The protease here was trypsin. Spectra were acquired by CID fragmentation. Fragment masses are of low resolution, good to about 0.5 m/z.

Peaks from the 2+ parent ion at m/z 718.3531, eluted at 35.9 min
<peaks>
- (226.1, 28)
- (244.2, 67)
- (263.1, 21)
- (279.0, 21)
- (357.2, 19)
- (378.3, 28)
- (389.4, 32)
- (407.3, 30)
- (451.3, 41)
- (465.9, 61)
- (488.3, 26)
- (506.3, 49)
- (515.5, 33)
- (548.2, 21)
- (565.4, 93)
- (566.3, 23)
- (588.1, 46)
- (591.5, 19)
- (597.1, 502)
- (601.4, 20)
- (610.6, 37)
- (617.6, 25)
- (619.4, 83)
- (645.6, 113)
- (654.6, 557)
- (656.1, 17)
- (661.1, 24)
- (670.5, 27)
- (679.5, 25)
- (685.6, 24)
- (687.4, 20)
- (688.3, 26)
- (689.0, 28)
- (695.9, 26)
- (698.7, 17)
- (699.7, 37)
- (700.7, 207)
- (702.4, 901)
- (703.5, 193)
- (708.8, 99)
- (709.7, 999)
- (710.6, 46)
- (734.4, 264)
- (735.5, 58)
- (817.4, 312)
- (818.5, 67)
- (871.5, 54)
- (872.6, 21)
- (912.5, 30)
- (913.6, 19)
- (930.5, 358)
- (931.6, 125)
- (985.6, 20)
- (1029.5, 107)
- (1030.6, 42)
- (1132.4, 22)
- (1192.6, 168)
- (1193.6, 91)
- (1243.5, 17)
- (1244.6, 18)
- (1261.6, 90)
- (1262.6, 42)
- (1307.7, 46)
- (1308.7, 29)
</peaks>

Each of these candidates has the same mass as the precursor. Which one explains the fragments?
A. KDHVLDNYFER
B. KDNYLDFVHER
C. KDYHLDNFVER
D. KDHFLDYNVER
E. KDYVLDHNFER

Answer: E, KDYVLDHNFER. The counts of b and y ions that match are 11 for A, 9 for B, 11 for C, 9 for D and 21 for E.

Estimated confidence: confident
Fragment ions:
m/z 709.7: parent-H2O^2
m/z 702.4: y5
m/z 654.6: y10^2
m/z 597.1: y9^2
m/z 930.5: y7
m/z 817.4: y6
m/z 734.4: b6
m/z 703.5: y5 M+1
m/z 1192.6: y9
m/z 931.6: y7 M+1
m/z 645.6: y10-H2O^2
m/z 1029.5: y8
m/z 565.4: y4
m/z 1193.6: y9 M+1
m/z 1261.6: b10
m/z 619.4: b5
m/z 818.5: y6 M+1
m/z 244.2: b2
m/z 465.9: y7^2
m/z 735.5: b6 M+1
m/z 871.5: b7
m/z 506.3: b4
m/z 1307.7: y10
m/z 1262.6: b10 M+1
m/z 1030.6: y8 M+1
m/z 451.3: y3
m/z 515.5: y8^2
m/z 389.4: b3-H2O
m/z 407.3: b3
m/z 912.5: y7-H2O
m/z 1308.7: y10 M+1
m/z 226.1: b2-H2O
m/z 488.3: b4-H2O
m/z 566.3: y4 M+1
m/z 872.6: b7 M+1
m/z 601.4: b5-H2O
m/z 985.6: b8
m/z 913.6: y7-H2O M+1
m/z 1244.6: b10-NH3
m/z 1243.5: b10-H2O